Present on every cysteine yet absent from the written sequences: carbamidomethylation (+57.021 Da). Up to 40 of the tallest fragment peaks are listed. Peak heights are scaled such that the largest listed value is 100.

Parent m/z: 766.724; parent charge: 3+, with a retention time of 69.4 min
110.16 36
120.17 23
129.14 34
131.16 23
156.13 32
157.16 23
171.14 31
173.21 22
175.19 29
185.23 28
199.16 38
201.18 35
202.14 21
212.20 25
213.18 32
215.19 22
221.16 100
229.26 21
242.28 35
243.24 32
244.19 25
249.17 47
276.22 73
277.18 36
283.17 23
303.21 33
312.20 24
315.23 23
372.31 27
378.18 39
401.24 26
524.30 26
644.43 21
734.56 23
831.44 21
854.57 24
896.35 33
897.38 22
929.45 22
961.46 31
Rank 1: LQQAGIAVSHGLMMSEAEALNK
Estimated confidence: tentative
Neutral mass: 2297.150 Da
Ions assigned: y2++ 131.16 | y18++ 929.45 | b2 242.28 | y1-H2O 129.14 | imm. H 110.16

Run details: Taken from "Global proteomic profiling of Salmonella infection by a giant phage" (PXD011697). This sample is of Salmonella phage SPN3US origin. Conditions of this sample: material: cells; medium: M9CA medium with glucose. The digest was prepared with trypsin. Instrument: Orbitrap Fusion Lumos. Fragment m/z values are accurate only to about 0.5.